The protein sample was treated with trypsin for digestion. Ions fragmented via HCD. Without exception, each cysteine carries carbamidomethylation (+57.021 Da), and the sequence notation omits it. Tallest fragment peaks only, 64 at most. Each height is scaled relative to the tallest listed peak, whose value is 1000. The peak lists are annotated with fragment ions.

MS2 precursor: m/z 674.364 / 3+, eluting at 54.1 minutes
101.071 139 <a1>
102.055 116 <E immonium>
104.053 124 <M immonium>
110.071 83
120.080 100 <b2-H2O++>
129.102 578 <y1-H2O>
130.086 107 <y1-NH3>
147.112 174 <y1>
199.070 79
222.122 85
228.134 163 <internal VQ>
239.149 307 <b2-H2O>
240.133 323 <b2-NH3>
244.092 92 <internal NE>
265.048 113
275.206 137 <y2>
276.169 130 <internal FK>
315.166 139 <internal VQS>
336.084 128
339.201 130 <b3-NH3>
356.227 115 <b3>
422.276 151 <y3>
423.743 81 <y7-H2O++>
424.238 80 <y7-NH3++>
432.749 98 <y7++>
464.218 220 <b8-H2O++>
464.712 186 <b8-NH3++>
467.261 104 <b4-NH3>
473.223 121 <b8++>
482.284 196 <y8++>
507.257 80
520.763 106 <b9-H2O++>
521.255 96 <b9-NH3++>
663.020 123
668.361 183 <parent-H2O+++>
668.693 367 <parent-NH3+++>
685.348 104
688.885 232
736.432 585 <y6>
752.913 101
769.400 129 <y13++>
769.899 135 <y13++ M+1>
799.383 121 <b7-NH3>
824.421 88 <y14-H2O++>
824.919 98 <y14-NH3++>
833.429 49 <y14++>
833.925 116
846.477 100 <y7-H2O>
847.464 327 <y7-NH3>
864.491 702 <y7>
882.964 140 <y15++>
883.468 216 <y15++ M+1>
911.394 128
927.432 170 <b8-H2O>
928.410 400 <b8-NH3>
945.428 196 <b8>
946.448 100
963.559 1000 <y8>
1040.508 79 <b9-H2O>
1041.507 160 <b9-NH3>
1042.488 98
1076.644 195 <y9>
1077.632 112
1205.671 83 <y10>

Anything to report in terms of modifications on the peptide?
No reportable modification.

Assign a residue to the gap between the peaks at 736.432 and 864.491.
A gap of 128.059 fits glutamine (Q), residue mass 128.059.

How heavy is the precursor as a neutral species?
It comes to 2020.070 Da, via (m/z − 1.00728) × 3.

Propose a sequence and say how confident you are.
QKVQSMNEIVQSNLFKK - near certain

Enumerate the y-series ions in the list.
y1, y2, y3, y6, y7, y8, y9, y10, y13, y14 and y15.

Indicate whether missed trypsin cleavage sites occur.
2; cleavage was missed after K2 and K16.

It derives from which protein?
Dedicator of cytokinesis protein 2 (DOCK2, Q92608), residues 834 to 850.